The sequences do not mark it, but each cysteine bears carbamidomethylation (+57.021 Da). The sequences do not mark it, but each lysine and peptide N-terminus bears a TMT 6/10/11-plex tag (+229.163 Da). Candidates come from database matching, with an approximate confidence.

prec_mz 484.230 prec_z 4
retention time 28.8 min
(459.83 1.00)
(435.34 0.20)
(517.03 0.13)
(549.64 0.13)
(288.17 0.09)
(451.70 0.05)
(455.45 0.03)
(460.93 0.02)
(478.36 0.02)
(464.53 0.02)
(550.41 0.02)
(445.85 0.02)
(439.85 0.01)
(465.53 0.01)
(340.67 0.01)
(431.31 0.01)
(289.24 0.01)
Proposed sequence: RQPS[Phospho]IAS[Phospho]QHHDIR (prob. 90%)
Elemental formula: C72[13C]4H127N26[15N]O28P2; Monoisotopic mass: 1932.8924 Da; Matched intensity: 76%; Bonds covered: 1 of 12; From protein: ATPase, Ca++ transporting, plasma membrane 1 (Atp2b1, A0A1W2P772); Order taken from the database: R1-D11, I12-R13
Peak labels:
288.17  y2
459.83  p-H3PO4 4+
517.03  y12 3+ or b11-H3PO4 3+
549.64  b11 3+

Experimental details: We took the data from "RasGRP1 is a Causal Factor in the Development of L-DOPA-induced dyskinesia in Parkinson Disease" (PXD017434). This sample is of Mus musculus origin. Recorded for this sample: material: striatum; treatment: L-DOPA; extract: phosphopeptide enrichment (Fe-NTA). Peptides were produced with trypsin as the protease. Instrument = Orbitrap Fusion; fragmentation = CID. MS2 resolution: low (0.5 m/z tolerance).